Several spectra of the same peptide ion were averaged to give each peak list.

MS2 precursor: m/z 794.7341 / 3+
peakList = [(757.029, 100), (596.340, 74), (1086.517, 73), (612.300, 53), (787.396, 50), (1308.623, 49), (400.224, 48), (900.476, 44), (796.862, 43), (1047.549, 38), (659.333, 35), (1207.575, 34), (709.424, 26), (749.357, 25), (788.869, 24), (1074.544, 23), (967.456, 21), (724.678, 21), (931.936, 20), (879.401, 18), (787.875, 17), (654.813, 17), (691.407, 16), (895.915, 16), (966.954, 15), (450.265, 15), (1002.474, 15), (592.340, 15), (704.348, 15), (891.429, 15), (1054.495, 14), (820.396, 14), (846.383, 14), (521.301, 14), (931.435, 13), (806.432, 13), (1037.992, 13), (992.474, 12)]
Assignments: 400.224 y3 +PQR; 612.300 y5 +PD; 749.357 y6 +H; 820.396 y7 +A; 891.429 y8 +A; 1054.495 y9 +Y; 788.869 y13++; 846.383 y14++ +D; 895.915 y15++ +V; 931.435 y16++ +A; 966.954 y17++ +A; 1002.474 y18++ +A; 1037.992 y19++ +A; 1086.517 y20++ +P; 724.678 y20+++; 757.029 y21+++ +P; 450.265 b5; 521.301 b6 +A; 592.340 b7 +A; 691.407 b8 +V; 806.432 b9 +D; 931.936 y16++ 13C; 967.456 y17++ 13C
Putative peptide: LPPAAAAVDPYYVYAAHPDPQR
Confidence: secure, 99%
Cleavages seen: 15 of 21 | Stretches of unproven order: P10-V13, P18-D19, P20-R22

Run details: The material is from Zea mays. The spectra were recorded with CID fragmentation.